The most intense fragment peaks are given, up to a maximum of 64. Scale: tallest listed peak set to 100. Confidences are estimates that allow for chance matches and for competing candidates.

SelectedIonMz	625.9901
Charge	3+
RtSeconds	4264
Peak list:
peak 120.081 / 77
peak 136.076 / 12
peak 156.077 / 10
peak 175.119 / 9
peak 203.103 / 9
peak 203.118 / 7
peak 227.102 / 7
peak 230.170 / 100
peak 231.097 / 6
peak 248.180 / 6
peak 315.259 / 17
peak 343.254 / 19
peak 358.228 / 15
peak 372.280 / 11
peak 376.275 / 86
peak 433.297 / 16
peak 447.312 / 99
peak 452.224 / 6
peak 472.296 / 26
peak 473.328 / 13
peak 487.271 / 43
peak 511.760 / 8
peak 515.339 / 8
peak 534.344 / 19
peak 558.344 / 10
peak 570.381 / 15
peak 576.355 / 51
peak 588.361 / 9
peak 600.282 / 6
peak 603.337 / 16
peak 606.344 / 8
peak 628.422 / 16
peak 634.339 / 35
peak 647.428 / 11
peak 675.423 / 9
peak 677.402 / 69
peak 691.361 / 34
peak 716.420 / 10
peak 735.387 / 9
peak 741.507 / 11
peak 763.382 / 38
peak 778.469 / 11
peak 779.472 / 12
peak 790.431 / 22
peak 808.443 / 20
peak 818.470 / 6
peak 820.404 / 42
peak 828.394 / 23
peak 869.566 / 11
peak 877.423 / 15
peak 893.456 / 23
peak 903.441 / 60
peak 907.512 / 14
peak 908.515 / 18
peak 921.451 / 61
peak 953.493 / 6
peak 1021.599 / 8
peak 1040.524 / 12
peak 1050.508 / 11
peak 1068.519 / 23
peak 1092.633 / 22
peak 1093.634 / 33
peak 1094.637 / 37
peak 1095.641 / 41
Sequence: [+229.1629]-QEFEGTFMTEAK[+229.1629]
Chance of being right: 0.99
Modified residues: a TMT 6/10/11-plex tag on the N-terminus and a TMT 6/10/11-plex tag on K12; Formula: C78[13C]8H132N16[15N]2O26S; Share of listed intensity explained: 61%; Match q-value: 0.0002; Observed mass: 1874.948 Da
Explained peaks:
tag ion 230.170
y(2)+ 447.312
y(1)+ 376.275
Imm-F 120.081
y(4)+ 677.402
b(6)+ 921.451
b(6)-H2O+ 903.441
y(3)+ 576.355
b(2)+ 487.271
b(5)+ 820.404
b(4)+ 763.382
b(3)+ 634.339
a(6)+ 893.456
b(7)+ 1068.519
y(5)-H2O+ 790.431
y(5)+ 808.443
b(1)+ 358.228
a(7)+ 1040.524
b(7)-H2O+ 1050.508
y(3)-H2O+ 558.344
a(4)+ 735.387
int TE-CO 203.103
a(3)+ 606.344
int TE 231.097

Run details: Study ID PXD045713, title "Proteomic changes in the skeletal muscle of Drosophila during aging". In terms of species, the sample is from Drosophila melanogaster. Conditions of this sample: run type: fraction series; strain: w1118; material: thorax (skeletal muscle), male; mixed conditions: age 1 week and 8 weeks; fraction: 10. Proteins were cut into peptides with trypsin. These are HCD spectra acquired on Orbitrap Fusion.